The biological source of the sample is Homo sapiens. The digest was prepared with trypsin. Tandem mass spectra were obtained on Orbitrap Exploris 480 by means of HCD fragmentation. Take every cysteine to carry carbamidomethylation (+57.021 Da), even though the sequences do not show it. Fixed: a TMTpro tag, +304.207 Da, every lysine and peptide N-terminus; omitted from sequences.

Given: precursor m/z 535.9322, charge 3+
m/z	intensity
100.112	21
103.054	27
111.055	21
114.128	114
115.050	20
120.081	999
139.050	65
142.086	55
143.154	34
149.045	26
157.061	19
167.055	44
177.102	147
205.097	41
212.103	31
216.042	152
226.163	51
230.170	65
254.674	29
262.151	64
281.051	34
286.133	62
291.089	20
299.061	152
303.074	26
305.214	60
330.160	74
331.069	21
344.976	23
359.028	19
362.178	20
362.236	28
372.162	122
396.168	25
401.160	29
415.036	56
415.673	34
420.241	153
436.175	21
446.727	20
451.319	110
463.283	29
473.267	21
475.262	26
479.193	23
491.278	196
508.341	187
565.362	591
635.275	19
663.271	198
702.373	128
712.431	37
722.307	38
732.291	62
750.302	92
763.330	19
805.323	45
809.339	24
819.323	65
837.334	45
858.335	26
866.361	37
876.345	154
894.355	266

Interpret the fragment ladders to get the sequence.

Charge 3+ and m/z 535.9322 put the neutral mass of the precursor at 1604.775 Da.

y series, C-terminal end first, starting from the mass of water plus a proton (19.018):
y1 451.319: +432.301 = K(+304.21)
y2 508.341: +57.022 = G
y3 565.362: +57.021 = G
y4 712.431: +147.069 = F
Taking the last y ion from MH+ leaves 893.35 = a gap (residues unknown)

b series from the N-terminal end, starting value H+ (1.007):
b1 420.241: +419.234 = D with the terminal +304.21
b2 663.271: +243.030 = Y(+79.97)
b3 750.302: +87.031 = S
b4 837.334: +87.032 = S
b5 894.355: +57.021 = G

The matched sequence, DY(ph)SSGFGGK, has a theoretical mass of 1604.773 Da.

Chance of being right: 99%
Interpreted peaks: 115.050 is internal GG, 120.081 is imm F, 177.102 is internal GF-CO, 205.097 is internal GF, 216.042 is imm Y(ph), 226.163 is y1^2, 254.674 is y2^2, 303.074 is internal Y(ph)S-CO, 305.214 is tag ion, 331.069 is internal Y(ph)S, 420.241 is b1, 451.319 is y1, 508.341 is y2, 565.362 is y3, 635.275 is a2, 663.271 is b2, 712.431 is y4, 722.307 is a3, 732.291 is b3-H2O, 750.302 is b3, 809.339 is a4, 819.323 is b4-H2O, 837.334 is b4, 866.361 is a5, 876.345 is b5-H2O, 894.355 is b5